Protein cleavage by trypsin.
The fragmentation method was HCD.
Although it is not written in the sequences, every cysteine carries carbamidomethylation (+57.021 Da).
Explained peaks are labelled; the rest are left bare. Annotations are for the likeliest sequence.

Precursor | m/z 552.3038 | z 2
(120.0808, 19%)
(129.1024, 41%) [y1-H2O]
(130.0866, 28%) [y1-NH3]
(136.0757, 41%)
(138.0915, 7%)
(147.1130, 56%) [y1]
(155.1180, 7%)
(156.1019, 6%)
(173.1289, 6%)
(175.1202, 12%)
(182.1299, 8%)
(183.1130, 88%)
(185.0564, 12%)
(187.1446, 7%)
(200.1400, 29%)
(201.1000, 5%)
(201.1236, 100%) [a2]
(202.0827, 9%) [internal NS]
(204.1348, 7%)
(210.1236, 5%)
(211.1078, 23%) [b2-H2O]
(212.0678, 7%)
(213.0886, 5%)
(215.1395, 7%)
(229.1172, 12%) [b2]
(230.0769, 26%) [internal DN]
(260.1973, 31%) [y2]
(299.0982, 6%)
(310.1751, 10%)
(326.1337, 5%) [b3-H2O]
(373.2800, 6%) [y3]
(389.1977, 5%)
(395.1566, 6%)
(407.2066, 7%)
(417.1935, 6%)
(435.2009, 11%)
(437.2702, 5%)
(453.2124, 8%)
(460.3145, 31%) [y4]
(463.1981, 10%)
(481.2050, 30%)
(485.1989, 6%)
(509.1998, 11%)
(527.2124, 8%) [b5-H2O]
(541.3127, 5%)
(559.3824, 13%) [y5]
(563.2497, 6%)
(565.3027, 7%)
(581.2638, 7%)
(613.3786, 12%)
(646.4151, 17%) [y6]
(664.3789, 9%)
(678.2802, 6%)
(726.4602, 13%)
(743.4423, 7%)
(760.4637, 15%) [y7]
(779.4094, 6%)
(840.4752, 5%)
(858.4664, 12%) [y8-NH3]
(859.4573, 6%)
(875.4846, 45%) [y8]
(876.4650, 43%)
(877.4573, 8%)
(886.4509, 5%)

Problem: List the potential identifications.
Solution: EVDNSVSIIK, 99%

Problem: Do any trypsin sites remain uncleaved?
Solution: No site was missed.

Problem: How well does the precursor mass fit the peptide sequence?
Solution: Calculated m/z: 552.3008; error: +5.5 ppm.